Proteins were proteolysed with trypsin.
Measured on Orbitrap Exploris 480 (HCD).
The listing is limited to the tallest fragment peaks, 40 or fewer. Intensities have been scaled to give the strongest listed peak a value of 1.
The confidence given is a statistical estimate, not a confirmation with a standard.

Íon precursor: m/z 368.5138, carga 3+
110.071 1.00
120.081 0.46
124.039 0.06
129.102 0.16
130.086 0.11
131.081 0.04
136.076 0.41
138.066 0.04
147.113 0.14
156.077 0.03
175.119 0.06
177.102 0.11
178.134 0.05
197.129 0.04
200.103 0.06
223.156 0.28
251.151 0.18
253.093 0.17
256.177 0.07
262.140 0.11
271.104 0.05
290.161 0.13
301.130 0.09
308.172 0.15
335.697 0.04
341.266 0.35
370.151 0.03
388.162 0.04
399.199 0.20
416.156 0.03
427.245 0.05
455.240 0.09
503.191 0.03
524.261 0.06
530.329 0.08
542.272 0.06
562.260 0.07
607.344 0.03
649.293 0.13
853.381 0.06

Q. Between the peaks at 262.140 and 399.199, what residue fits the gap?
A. The interval measures 137.059 and matches histidine (H), residue mass 137.059.

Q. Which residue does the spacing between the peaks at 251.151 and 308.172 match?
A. The gap comes to 57.021. The residue that fits is glycine (G), residue mass 57.021.

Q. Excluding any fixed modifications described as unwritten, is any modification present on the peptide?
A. No modifications to list.

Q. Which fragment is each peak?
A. 110.071 imm. H | 120.081 imm. F | 129.102 y1-H2O | 130.086 y1-NH3 | 136.076 imm. Y | 147.113 y1 | 200.103 y3++ | 223.156 a2 | 251.151 b2 | 253.093 internal-HD | 262.140 y2 | 290.161 b3-H2O | 301.130 internal-YH | 308.172 b3 | 370.151 internal-SYH-H2O | 388.162 internal-SYH | 399.199 y3 | 416.156 internal-YHD | 427.245 a4 | 455.240 b4 | 503.191 internal-SYHD | 524.261 b5-H2O | 542.272 b5 | 562.260 y4 | 649.293 y5 | 853.381 y7

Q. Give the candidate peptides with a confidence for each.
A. HIGFSYHDK 0.99